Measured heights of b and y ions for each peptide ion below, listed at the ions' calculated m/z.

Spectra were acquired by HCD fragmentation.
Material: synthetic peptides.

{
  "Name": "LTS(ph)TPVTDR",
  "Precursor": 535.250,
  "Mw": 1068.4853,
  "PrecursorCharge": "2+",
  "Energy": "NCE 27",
  "mz": [175.119, 215.139, 290.146, 294.161, 344.685, 382.137, 391.194, 478.708, 490.262, 587.315, 688.362, 855.361, 956.408],
  "intensity": [70, 350, 30, 170, 20, 50, 100, 110, 60, 1000, 200, 350, 70],
  "annotation": ["y1", "b2", "y2", "y5(2+)", "y6(2+)", "b3", "y3", "y8(2+)", "y4", "y5", "y6", "y7", "y8"]
}

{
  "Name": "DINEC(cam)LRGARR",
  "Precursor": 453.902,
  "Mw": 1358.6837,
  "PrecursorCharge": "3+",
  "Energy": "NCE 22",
  "mz": [175.119, 229.118, 308.194, 343.161, 364.736, 444.751, 509.272, 566.294, 593.293],
  "intensity": [40, 100, 10, 20, 10, 80, 120, 1000, 10],
  "annotation": ["y1", "b2", "y5(2+)", "b3", "y6(2+)", "y7(2+)", "y8(2+)", "y9(2+)", "b10(2+)"]
}

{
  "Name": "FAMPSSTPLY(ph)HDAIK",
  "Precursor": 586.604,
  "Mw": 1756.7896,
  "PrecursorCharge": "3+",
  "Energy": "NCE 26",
  "mz": [147.113, 219.113, 260.197, 331.234, 350.153, 446.261, 470.220, 518.747, 583.320, 612.787, 656.303, 704.829, 770.349, 805.868, 826.349, 1036.486, 1137.534],
  "intensity": [40, 310, 20, 20, 40, 20, 150, 60, 10, 20, 80, 1000, 220, 50, 20, 110, 20],
  "annotation": ["y1", "b2", "y2", "y3", "b3", "y4", "y7(2+)", "y8(2+)", "y5", "y10(2+)", "y11(2+)", "y12(2+)", "y13(2+)", "y14(2+)", "y6", "y8", "y9"]
}

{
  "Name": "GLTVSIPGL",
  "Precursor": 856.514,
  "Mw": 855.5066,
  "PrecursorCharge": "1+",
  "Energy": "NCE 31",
  "mz": [171.113, 189.123, 272.160, 286.176, 371.229, 399.260, 458.261, 571.345],
  "intensity": [40, 30, 230, 1000, 70, 120, 200, 60],
  "annotation": ["b2", "y2", "b3", "y3", "b4", "y4", "b5", "b6"]
}